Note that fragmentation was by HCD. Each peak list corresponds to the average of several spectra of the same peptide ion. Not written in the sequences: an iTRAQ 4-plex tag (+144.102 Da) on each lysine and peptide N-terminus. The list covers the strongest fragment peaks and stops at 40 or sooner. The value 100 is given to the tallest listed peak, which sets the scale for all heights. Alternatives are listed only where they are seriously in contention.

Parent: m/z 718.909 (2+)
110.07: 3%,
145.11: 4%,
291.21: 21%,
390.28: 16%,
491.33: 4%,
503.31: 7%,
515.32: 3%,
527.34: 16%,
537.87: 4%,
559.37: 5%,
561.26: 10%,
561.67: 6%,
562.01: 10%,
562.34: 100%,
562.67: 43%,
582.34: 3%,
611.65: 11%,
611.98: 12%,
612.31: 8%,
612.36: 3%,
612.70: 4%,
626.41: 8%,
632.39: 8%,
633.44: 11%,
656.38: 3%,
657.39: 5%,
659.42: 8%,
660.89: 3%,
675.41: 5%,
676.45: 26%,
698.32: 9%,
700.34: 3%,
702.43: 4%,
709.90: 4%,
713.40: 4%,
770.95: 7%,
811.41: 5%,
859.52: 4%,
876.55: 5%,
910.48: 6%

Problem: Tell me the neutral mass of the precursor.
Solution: Neutral mass = 2 × (m/z − 1.00728) = 1435.803 Da.

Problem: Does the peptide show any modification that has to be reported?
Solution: The answer is no.

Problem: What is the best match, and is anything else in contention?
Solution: ETGEHLVHVK
P(correct): 99%
Alternatives: -

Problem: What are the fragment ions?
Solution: y1 = 291.21, y2 = 390.28, y3 = 527.34, y4 = 626.41, y6 = 876.55, y7 2+ = 503.31, y9 2+ = 582.34, b4 = 561.26, b5 = 698.32, b6 = 811.41, b7 = 910.48, y6-NH3 = 859.52, prec-H2O 2+ = 709.90, H immonium = 110.07, intact tag = 145.11